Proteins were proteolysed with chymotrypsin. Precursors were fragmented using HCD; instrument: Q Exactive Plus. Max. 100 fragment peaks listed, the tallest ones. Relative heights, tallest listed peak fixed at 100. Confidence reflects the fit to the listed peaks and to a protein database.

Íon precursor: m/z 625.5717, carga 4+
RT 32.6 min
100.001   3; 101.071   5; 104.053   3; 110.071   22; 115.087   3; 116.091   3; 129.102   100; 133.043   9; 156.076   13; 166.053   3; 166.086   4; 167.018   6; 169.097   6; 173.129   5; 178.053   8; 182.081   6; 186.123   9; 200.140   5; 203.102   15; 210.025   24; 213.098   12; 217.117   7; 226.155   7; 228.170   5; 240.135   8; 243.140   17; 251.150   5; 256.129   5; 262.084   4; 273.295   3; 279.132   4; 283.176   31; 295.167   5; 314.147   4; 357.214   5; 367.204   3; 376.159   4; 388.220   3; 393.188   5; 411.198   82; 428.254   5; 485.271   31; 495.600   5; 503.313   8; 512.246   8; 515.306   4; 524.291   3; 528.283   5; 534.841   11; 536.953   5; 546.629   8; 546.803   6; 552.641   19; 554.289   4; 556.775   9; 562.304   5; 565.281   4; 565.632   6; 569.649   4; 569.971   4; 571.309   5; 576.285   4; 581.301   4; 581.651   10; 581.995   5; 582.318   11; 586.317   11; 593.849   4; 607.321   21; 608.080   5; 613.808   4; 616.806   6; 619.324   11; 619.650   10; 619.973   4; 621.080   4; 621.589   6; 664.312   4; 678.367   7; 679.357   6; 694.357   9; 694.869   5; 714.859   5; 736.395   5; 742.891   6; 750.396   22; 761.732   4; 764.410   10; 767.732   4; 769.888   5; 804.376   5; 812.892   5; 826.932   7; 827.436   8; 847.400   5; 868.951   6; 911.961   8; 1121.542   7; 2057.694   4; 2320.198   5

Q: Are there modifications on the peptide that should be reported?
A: Yes, the peptide is modified: carbamidomethylation on C17.

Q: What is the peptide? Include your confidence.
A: VKEAKMEEKLSNPPATC(+57.02)TPGKPS
Confidence in the match: confident, 99%

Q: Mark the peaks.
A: 104.05 = immonium M; 133.04 = immonium C(cam); 186.12 = b5+++; 203.10 = y2; 228.17 = b2; 243.14 = y5++; 357.21 = b3; 388.22 = y4; 428.25 = b4; 485.27 = y5; 495.60 = b13+++; 528.28 = b9-H2O++; 556.78 = y11++; 586.32 = y6; 694.36 = b12++; 742.89 = b13++; 826.93 = b15++; 827.44 = b15++ 13C; 847.40 = y8; 868.95 = b16-NH3++

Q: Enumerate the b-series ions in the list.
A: b2, b3, b4, b5, b12, b13 and b15.